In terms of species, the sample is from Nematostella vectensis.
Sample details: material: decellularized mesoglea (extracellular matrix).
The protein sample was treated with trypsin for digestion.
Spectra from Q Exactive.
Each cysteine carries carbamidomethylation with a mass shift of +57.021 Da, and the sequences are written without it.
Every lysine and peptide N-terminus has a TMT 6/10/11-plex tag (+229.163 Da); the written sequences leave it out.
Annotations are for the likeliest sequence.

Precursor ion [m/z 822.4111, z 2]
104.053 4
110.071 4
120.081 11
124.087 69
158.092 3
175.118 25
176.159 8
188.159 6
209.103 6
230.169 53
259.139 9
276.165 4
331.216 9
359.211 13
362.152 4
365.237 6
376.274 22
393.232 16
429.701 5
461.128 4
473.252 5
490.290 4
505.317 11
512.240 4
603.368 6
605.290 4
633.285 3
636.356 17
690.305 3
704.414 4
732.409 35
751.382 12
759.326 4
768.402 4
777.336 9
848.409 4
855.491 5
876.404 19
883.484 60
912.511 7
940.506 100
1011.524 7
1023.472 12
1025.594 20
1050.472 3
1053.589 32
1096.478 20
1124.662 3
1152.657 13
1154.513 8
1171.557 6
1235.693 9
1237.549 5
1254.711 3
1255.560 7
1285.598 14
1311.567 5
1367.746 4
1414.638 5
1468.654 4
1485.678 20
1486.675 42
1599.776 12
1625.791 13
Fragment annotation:
- 175.118: y1
- 276.165: y2
- 768.402: y6
- 1011.524: y9
- 1171.557: y10
- 1285.598: y11
- 359.211: b1
- 473.252: b2
- 633.285: b3
- 690.305: b4
- 777.336: b5
- 876.404: b6
- 1023.472: b7
- 1154.513: b8
- 1255.560: b9
- 158.092: y1-NH3
- 259.139: y2-NH3
- 751.382: y6-NH3
- 759.326: b5-H2O
- 1237.549: b9-H2O
- 331.216: a1
- 605.290: a3
- 848.409: a6
- 104.053: imm M
- 120.081: imm F
- 230.169: tag ion
Proposed peptide: ENCGSVFMTITR
Confidence: 0.99
Formula: C66[13C]4H115N18[15N]O22S2; Precursor error: +4.0 ppm; Explained intensity: 29%; Bond coverage: 11 of 11; Precursor neutral mass: 1642.808 Da; Stretches of unproven order: none